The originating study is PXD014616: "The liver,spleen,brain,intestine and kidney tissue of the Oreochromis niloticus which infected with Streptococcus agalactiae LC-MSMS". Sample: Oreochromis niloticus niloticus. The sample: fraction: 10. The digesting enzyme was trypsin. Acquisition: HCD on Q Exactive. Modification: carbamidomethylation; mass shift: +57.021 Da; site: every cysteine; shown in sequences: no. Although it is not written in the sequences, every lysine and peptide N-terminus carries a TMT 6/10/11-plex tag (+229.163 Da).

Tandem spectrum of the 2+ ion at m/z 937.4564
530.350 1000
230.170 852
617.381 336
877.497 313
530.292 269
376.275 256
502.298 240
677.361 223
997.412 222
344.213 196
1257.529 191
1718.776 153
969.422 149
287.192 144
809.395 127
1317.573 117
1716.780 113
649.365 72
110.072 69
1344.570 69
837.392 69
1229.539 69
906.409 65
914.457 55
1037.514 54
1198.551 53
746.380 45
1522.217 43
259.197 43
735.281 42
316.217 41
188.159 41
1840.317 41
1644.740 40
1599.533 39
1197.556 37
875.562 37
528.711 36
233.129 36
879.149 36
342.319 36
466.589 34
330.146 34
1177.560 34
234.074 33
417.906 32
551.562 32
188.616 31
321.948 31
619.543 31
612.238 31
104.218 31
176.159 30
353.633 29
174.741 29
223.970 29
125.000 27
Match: GGWFCCPYSPGK
Match confidence: 99%
Molecular formula: C80[13C]8H126N18[15N]2O21S2
Theoretical neutral mass: 1872.9057 Da
Explained intensity: 70%
Bonds covered: 9 of 11
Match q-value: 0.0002
Neutral mass: 1872.898 Da
Residues the ladder does not order: P7-Y8, P10-G11
What each peak is:
376.275  y1
530.350  y3
617.381  y4
877.497  y6
1197.556  y8
287.192  b1
344.213  b2
530.292  b3
677.361  b4
837.392  b5
1257.529  b8
1344.570  b9
259.197  a1
316.217  a2
502.298  a3
649.365  a4
809.395  a5
1229.539  a8
230.170  intact tag
1198.551  y8 13C